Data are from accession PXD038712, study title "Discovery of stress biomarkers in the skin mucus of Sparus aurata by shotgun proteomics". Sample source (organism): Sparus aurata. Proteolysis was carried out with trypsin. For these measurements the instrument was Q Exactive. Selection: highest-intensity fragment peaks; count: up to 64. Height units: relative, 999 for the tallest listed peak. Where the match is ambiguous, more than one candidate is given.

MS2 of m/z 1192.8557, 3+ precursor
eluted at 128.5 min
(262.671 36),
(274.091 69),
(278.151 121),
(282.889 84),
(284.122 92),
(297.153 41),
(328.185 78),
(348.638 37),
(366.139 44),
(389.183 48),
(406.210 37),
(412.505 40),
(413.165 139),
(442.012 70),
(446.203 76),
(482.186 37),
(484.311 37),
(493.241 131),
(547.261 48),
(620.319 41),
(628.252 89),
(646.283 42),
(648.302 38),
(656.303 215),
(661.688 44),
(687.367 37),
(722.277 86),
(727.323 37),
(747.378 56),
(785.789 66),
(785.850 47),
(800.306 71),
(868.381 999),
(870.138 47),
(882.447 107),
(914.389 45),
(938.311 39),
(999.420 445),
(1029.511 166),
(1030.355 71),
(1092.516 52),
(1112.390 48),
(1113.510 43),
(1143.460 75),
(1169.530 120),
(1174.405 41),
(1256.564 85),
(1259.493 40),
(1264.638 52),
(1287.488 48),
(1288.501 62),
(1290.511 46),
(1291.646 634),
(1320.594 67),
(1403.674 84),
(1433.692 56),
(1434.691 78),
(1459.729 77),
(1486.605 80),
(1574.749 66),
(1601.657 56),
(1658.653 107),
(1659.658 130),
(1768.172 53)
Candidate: VTNMVVTHFYVPADESQGDDDSGIMPDYSQMK
Certainty: 99%
Modifications: none
Formula: C153H230N38O55S3
Error: -2.2 ppm
Cleavages seen: 16 of 31
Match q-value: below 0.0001
Taxon: Sparus aurata
Matched peaks:
y2+: 278.151
y3+: 406.210
y4+: 493.241
y5+: 656.303
y7+: 868.381
y8+: 999.420
y10+: 1169.530
y11+: 1256.564
y13+: 1486.605
y15+: 1658.653
y21++: 1143.460
b4+: 446.203
b8+: 882.447
b9+: 1029.511
b11+: 1291.646
b13+: 1459.729
b14+: 1574.749
y3-NH3+: 389.183
b3-H2O+: 297.153
internal PAD: 284.122
internal PADE: 413.165
internal HFYV: 547.261
internal PADESQ: 628.252
internal PDYSQM: 722.277
y15+ isotope: 1659.658